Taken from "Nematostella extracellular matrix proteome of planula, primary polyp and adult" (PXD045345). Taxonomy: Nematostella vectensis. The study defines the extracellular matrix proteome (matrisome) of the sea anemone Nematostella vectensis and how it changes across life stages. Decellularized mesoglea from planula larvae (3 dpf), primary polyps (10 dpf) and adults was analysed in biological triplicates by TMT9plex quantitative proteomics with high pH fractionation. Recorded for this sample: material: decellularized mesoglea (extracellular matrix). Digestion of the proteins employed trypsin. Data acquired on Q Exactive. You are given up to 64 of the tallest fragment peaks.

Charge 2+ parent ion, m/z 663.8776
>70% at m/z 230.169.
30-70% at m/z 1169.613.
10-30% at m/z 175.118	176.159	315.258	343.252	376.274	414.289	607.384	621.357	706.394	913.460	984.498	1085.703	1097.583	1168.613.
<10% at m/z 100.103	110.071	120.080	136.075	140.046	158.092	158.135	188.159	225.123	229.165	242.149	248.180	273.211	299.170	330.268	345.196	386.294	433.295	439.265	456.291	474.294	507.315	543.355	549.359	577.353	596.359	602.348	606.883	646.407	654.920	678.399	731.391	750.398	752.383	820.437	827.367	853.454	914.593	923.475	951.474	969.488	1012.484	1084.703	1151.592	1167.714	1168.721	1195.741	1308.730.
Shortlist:
- [TMT6plex]-LAYENMK[TMT6plex]	98%
Formula: C54[13C]8H101N11[15N]2O16S
Calculated mass: 1325.7419 Da
Matched intensity: 51%
Backbone bonds with an ion: 6 of 6
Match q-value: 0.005
Source protein: Tryptophan--tRNA ligase, cytoplasmic (NEMVEDRAFT_v1g217048, A7ST23)
Residues: 139-145
Species: Nematostella vectensis
Residues the ladder does not order: none
Peak labels: {"immonium Y": 136.075, "intact tag": 230.169, "a1": 315.258, "b1": 343.252, "y1": 376.274, "a2": 386.294, "b2": 414.289, "y2": 507.315, "a3": 549.359, "b3": 577.353, "y3": 621.357, "a4": 678.399, "b4": 706.394, "y4": 750.398, "b5": 820.437, "y5": 913.460, "b6": 951.474, "y6": 984.498}